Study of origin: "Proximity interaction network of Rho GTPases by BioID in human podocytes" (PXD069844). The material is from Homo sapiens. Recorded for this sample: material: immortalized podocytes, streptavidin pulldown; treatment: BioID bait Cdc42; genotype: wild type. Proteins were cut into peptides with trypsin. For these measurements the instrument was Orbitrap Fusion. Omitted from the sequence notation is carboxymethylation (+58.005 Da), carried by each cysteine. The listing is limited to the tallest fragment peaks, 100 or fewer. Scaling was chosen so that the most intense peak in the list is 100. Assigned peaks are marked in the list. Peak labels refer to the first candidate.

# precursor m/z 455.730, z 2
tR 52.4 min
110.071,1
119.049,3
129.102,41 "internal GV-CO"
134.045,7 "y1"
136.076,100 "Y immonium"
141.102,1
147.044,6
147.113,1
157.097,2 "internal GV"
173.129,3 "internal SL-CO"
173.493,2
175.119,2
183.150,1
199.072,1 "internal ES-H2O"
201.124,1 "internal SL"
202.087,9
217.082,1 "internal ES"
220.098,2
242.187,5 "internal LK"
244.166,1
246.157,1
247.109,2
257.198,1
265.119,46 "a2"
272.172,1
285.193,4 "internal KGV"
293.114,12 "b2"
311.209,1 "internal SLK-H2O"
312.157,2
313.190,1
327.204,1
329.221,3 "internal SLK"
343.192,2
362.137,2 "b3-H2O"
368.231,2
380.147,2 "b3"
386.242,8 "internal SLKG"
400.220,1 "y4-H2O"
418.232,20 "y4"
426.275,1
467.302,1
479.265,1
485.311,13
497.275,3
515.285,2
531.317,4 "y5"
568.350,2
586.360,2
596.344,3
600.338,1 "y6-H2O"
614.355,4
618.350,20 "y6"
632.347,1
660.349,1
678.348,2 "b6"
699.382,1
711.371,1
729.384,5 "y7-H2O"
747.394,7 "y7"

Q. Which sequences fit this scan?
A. YESLKGVD
Conf.: 99%

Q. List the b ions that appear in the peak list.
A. b2, b3 and b6.

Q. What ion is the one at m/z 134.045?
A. The ion y1 accounts for m/z 134.045: the last residue (D), charge 1+.

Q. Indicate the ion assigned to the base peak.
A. The ion at m/z 136.076 is Y immonium, corresponding to the immonium ion of tyrosine.